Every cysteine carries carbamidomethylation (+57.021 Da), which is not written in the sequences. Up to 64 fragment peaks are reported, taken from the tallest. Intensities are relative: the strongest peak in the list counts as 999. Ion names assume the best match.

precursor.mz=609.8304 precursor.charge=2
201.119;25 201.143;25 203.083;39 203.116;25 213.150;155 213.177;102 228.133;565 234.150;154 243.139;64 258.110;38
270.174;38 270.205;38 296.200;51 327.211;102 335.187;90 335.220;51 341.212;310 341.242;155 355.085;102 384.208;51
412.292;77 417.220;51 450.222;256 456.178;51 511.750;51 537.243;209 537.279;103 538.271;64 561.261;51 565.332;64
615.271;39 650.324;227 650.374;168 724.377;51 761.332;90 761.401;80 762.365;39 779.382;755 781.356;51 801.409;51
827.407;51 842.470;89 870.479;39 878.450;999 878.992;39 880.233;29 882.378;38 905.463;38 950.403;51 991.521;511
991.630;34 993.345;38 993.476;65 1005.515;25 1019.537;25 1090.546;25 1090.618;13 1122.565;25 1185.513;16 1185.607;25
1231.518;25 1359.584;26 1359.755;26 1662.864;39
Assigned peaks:
y2 +SK 234.150
y3 +T 335.187
y4 +D 450.222
y5 +S 537.243
y6 +I 650.324
y7 +E 779.382
y8 +V 878.450
y9 +L 991.521
y10 +V 1090.618
b3 +GAV 228.133
b4 +L 341.212
y7-H2O 761.332
y7-NH3 762.365
y10-NH3^2 537.279
IS internal 201.119
Peptide call: GAVLVEISDTSK - 99%
Formula: C52H91N13O20
Calculated monoisotopic mass: 1217.6503 Da
Share of listed intensity explained: 62%
Bonds covered: 9 of 11
Protein match: Amidase (COLO4_17269, A0A1R3JDF8)
Position in protein: 334-345
Protein's organism: Corchorus olitorius
Precursor neutral mass: 1217.646 Da
Residues the ladder does not order: G1-A2, S11-K12

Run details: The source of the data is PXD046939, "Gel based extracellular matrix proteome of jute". Material from Corchorus olitorius was analysed. The peptides result from digestion with trypsin. Instrument: TripleTOF 6600.